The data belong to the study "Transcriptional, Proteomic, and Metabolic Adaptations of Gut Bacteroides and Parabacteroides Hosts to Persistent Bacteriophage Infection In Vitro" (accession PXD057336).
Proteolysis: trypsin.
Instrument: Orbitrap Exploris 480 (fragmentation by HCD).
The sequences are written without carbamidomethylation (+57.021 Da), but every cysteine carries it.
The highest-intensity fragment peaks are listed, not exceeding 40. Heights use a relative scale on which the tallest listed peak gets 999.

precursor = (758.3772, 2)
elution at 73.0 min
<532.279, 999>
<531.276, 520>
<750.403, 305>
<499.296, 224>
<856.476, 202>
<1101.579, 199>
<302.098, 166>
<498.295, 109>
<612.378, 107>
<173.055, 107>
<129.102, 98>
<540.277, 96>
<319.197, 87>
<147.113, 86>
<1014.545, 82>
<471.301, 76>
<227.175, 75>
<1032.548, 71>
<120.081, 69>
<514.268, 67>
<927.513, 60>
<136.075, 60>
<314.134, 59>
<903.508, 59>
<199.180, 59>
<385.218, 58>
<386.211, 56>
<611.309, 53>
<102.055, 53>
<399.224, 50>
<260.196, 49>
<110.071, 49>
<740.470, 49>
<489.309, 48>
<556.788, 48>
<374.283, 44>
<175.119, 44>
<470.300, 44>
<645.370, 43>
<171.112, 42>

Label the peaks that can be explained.
| m/z | ion |
|---|---|
| 102.055 | imm(E) |
| 129.102 | y1-H2O+ |
| 147.113 | y1+ |
| 173.055 | b2+ |
| 302.098 | b3+ |
| 856.476 | y8+ |
| 927.513 | y9+ |
| 1014.545 | y10+ |
| 1101.579 | y11+ |

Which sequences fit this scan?
GDEISSAPLEEIAGK (confident)

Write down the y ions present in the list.
y1, y8, y9, y10 and y11.

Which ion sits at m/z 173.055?
Identity of m/z 173.055: b2+ - the first 2 residues (GD), charge 1+.